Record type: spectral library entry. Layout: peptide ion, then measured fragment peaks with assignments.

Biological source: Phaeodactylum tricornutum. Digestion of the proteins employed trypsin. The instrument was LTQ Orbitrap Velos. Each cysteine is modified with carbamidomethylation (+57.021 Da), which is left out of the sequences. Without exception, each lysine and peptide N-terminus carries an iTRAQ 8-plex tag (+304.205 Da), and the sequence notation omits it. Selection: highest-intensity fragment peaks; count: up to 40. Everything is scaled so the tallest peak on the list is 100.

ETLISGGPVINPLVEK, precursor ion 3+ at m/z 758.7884
[169.13, 29]
[183.15, 13] int(PL-CO)
[201.18, 14]
[211.14, 16] int(PL)
[212.10, 8] int(NP)
[219.19, 21]
[305.21, 12] cleaved tag
[310.21, 8] int(PVI)
[325.19, 8] int(INP)
[353.18, 14]
[404.28, 8]
[434.25, 12] b1
[444.26, 7]
[445.29, 25] y5^2
[451.32, 41] y1
[481.77, 20]
[517.36, 12]
[530.30, 10]
[557.82, 7]
[579.84, 7]
[580.36, 46] y2
[648.38, 28] b3
[653.41, 8]
[679.43, 45] y3
[714.48, 11]
[736.41, 22]
[761.47, 36] b4
[792.51, 13] y4
[848.50, 15] b5
[889.56, 64] y5
[905.52, 20] b6
[962.54, 100] b7
[1003.61, 23] y6
[1014.58, 11]
[1065.64, 7]
[1114.64, 8]
[1130.67, 8] a9
[1158.66, 48] b9
[1271.75, 12] b10
[1385.79, 15] b11
Confidence: high

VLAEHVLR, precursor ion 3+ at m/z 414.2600
[102.06, 15] Imm-E
[110.07, 44] Imm-H
[136.08, 30]
[141.09, 9]
[145.11, 11]
[153.11, 78]
[159.10, 8]
[175.12, 30] y1
[201.18, 13]
[203.18, 9]
[214.10, 17]
[219.19, 15]
[221.19, 8]
[262.67, 48] y4^2
[288.20, 24] y2
[305.21, 25]
[318.18, 11] y5-H2O^2
[362.23, 22]
[362.71, 9] y6^2
[376.28, 9] a1
[387.27, 38] y3
[404.28, 100] b1
[451.31, 64]
[461.30, 14]
[482.31, 9]
[509.30, 17]
[510.30, 18]
[517.36, 42] b2
[524.33, 51] y4
[564.40, 8]
[588.40, 20] b3
[614.37, 9]
[615.38, 13]
[623.39, 13]
[653.37, 38] y5
[695.39, 9]
[717.44, 20] b4
[724.41, 49] y6
[837.49, 18] y7
[936.57, 9]
Confidence: high

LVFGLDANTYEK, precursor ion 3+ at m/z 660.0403
[136.08, 54] Imm-Y
[201.18, 22]
[203.18, 8]
[216.10, 10] int(NT)
[219.19, 34]
[221.19, 14]
[223.20, 8]
[237.12, 14]
[286.14, 14] int(GLD)
[305.21, 21] cleaved tag
[361.23, 11]
[390.30, 9] a1
[418.29, 80] b1
[433.21, 24] int(FGLD)
[438.26, 11]
[451.32, 81] y1
[456.27, 32]
[470.76, 8] y5-H2O^2
[474.29, 67]
[492.30, 22]
[517.36, 100] b2
[546.35, 11]
[562.35, 19] y2-H2O
[580.36, 89] y2
[605.33, 36]
[609.34, 15]
[618.35, 15]
[623.33, 15]
[641.35, 60]
[664.43, 38] b3
[721.45, 68] b4
[743.42, 66] y3
[834.54, 26] b5
[844.47, 21] y4
[941.49, 10] y5-NH3
[949.56, 60] b6
[958.51, 12] y5
[1020.60, 30] b7
[1134.64, 20] b8
[1217.68, 10] b9-H2O
Confidence: high

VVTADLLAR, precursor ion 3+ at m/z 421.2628
[143.10, 6]
[145.10, 11] int(TA-CO)
[145.11, 6]
[153.11, 24]
[157.10, 6]
[158.08, 5]
[158.09, 5] y1-NH3
[160.09, 6]
[161.11, 5]
[162.09, 6]
[173.09, 5] int(TA)
[173.13, 5] int(VT-CO)
[175.12, 22] y1
[183.11, 4] int(VT-H2O)
[201.12, 8] int(VT)
[201.18, 4]
[219.20, 4]
[229.13, 4] y2-NH3
[246.16, 11] y2
[288.12, 8] int(TAD)
[293.70, 4]
[305.21, 19]
[315.22, 6]
[342.21, 4] y3-NH3
[359.24, 23] y3
[376.28, 10] a1
[403.27, 4]
[404.28, 100] b1
[451.32, 16]
[472.32, 38] y4
[475.36, 4] a2
[503.35, 29] b2
[586.38, 12] b3-H2O
[587.35, 51] y5
[604.40, 7] b3
[658.39, 37] y6
[741.42, 4] y7-H2O
[759.43, 42] y7
[790.46, 9] b5
[858.50, 7] y8
Confidence: high